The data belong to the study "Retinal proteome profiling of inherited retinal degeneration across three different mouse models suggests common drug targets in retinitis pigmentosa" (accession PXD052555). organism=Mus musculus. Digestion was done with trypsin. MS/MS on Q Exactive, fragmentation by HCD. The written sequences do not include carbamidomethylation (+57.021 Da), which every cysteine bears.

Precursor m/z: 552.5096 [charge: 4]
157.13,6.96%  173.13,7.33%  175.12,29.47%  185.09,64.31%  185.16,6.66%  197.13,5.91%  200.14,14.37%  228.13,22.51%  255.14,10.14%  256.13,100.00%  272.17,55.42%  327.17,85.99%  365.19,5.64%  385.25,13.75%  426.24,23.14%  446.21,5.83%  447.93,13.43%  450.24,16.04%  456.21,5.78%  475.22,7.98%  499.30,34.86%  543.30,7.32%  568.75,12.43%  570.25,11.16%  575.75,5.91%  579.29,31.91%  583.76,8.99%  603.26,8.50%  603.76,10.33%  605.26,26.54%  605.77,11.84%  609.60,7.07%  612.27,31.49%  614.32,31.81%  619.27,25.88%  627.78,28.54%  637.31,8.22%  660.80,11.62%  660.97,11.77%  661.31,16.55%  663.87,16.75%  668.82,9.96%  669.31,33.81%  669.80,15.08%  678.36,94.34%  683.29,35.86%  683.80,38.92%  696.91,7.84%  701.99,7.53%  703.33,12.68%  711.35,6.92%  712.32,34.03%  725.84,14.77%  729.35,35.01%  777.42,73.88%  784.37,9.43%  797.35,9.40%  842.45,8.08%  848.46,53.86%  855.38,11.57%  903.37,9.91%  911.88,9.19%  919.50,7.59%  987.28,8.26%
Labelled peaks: nothing assigned
Match: none found
Observed mass: 2206.009 Da